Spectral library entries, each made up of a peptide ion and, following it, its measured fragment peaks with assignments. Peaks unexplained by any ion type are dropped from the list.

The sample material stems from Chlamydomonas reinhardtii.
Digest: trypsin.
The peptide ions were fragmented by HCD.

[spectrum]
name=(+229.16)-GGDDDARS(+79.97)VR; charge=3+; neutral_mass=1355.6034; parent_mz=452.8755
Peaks
112.087 = 9 imm(R-NH3); 158.092 = 9 y1-NH3; 175.118 = 31 y1; 228.144 = 2 internal AR; 230.170 = 14 intact tag; 250.158 = 2 y4-H3PO4²⁺; 274.186 = 16 y2; 285.676 = 100 y5-H3PO4²⁺; 287.191 = 3 b1; 334.664 = 3 y5²⁺
343.189 = 12 y6-H3PO4²⁺; 343.208 = 11 y3-H3PO4; 400.702 = 6 y7-H3PO4²⁺; 420.212 = 11 p-H3PO4³⁺; 458.718 = 5 b7²⁺; 459.239 = 23 b3; 493.226 = 5 b8-H3PO4²⁺; 574.265 = 30 b4; 671.282 = 3 b5-H2O; 689.292 = 48 b5
760.330 = 2 b6
Match probability: 0.99

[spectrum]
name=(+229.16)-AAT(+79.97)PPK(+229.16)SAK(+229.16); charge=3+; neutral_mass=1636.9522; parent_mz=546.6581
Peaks
230.169 = 100 intact tag; 273.211 = 14 a1; 301.206 = 21 b1; 344.248 = 7 a2; 372.242 = 13 b2; 376.274 = 20 y1; 447.311 = 8 y2; 455.279 = 68 b3-H3PO4; 494.829 = 19 y5²⁺; 513.997 = 19 p-H3PO4³⁺
534.345 = 15 y3; 543.356 = 52 y6²⁺; 584.877 = 4 y7-H3PO4²⁺; 988.653 = 6 y5
Match probability: 0.99

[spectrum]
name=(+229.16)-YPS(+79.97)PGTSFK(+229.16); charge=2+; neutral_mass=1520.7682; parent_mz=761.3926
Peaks
230.169 = 100 intact tag; 265.057 = 2 internal PS(+79.97); 365.236 = 37 a1; 376.274 = 24 y1; 393.231 = 67 b1; 433.251 = 4 y6²⁺; 490.285 = 4 b2; 523.342 = 11 y2; 559.305 = 37 b3-H3PO4; 592.366 = 2 y3-H2O
610.373 = 17 y3; 711.422 = 7 y4; 712.400 = 42 p-H3PO4²⁺; 768.442 = 9 y5; 847.488 = 5 y6-H2O; 865.494 = 34 y6; 934.520 = 5 y7-H3PO4; 1031.567 = 24 y8-H3PO4
Match probability: 0.99

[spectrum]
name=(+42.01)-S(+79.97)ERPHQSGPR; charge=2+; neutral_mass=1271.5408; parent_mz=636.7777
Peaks
112.087 = 4 imm(R-NH3); 175.119 = 5 y1; 207.123 = 2 internal PH-CO; 235.118 = 4 internal PH; 241.081 = 4 b2-H3PO4; 255.144 = 6 y2-NH3; 272.170 = 1 y2; 312.166 = 1 y3-NH3; 329.192 = 3 y3; 341.174 = 5 y6²⁺
363.177 = 1 internal PHQ; 380.177 = 1 b6-H3PO4²⁺; 381.188 = 1 y7-NH3²⁺; 389.699 = 8 y7²⁺; 397.182 = 12 b3-H3PO4; 416.224 = 5 y4; 452.205 = 1 b8-H3PO4²⁺; 459.237 = 5 y8-NH3²⁺; 467.751 = 9 y8²⁺; 532.271 = 1 y9²⁺
544.282 = 6 y5; 587.787 = 100 p-H3PO4²⁺; 631.291 = 5 b5-H3PO4; 681.339 = 4 y6; 759.350 = 4 b6-H3PO4; 761.368 = 2 y7-NH3; 778.393 = 37 y7; 903.403 = 3 b8-H3PO4; 917.470 = 1 y8-NH3
Match probability: 0.99